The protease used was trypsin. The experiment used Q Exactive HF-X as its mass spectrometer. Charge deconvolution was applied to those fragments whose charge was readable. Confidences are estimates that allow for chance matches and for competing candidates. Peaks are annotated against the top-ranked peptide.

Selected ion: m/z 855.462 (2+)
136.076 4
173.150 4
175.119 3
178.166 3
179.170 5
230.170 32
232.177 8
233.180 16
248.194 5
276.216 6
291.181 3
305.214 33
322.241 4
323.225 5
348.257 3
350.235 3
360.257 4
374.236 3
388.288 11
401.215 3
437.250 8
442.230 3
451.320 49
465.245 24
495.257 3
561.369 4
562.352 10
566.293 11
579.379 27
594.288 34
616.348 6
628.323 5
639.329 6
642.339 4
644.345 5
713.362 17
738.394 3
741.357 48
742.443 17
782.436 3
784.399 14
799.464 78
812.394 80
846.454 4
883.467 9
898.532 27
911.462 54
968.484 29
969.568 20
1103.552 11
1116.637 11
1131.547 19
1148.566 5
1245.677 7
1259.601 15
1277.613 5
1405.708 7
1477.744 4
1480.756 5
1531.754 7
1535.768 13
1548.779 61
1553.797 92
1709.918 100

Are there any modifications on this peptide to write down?
Yes, a TMTpro tag on the N-terminus, carbamidomethylation on C1 and a TMTpro tag on K9.

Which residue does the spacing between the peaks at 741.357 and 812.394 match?
Observed 71.037, residue mass 71.037, matched to alanine (A).

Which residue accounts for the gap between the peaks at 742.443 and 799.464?
Here the gap is 57.021, a match for glycine (G) with its residue mass of 57.021.

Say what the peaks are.
451.320 y1 +K[TMTpro], 579.379 y2 +Q, 742.443 y3 +Y, 799.464 y4 +G, 898.532 y5 +V, 969.568 y6 +A, 1116.637 y7 +F, 1245.677 y8 +E, 465.245 b1 +[TMTpro]-C[Carbamidomethyl], 594.288 b2 +E, 741.357 b3 +F, 812.394 b4 +A, 911.462 b5 +V, 968.484 b6 +G, 1131.547 b7 +Y, 1259.601 b8 +Q, 561.369 y2-H2O, 562.352 y2-NH3, 782.436 y4-NH3, 437.250 a1, 566.293 a2, 713.362 a3, 784.399 a4, 883.467 a5, 1103.552 a7, 846.454 prec-H2O++, 1709.918 prec, 136.076 Y immonium, 305.214 whole tag

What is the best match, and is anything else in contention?
[TMTpro]-C[Carbamidomethyl]EFAVGYQK[TMTpro], high, 99%

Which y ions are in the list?
y1, y2, y3, y4, y5, y6, y7 and y8.

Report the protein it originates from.
Leucine--tRNA ligase, cytoplasmic (LARS, A0A9F2WH84), residues 70 to 78.

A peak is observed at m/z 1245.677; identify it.
It is y8 at m/z 1245.677: the last 8 residues (EFAVGYQK), charge 1+.